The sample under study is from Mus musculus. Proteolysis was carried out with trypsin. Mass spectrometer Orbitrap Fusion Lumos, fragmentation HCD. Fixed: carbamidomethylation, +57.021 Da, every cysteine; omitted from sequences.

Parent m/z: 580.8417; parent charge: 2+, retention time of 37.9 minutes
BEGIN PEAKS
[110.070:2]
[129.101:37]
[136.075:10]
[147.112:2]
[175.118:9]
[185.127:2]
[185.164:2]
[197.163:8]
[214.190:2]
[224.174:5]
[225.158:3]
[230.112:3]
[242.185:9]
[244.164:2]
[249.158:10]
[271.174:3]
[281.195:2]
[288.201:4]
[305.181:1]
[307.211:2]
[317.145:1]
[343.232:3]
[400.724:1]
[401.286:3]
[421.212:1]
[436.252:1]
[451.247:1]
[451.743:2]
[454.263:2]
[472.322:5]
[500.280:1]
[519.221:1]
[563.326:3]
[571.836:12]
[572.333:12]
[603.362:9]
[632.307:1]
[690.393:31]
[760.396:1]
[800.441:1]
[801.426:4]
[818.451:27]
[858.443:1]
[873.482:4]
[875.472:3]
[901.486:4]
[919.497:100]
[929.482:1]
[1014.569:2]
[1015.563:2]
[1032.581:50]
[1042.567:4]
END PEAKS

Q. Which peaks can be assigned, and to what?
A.
175.12 → y_1
288.20 → y_2
401.29 → y_3
472.32 → y_4
603.36 → y_5
690.39 → y_6
818.45 → y_7
919.50 → y_8
1032.58 → y_9
242.19 → b_2
343.23 → b_3
760.40 → b_7
873.48 → b_8
271.17 → y_2-NH3
800.44 → y_7-H2O
801.43 → y_7-NH3
400.72 → y_7-H2O^2
901.49 → y_8-H2O
451.25 → y_8-H2O^2
451.74 → y_8-NH3^2
1014.57 → y_9-H2O
1015.56 → y_9-NH3
224.17 → b_2-H2O
225.16 → b_2-NH3
454.26 → b_4-NH3
214.19 → a_2
571.84 → p-H2O^2
572.33 → p-NH3^2
185.13 → internal-AI
230.11 → internal-TQ
317.15 → internal-TQS

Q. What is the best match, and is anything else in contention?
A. KLTQSMAIIR
Match confidence: 99%
Other contenders: none close

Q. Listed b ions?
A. b2, b3, b7 and b8.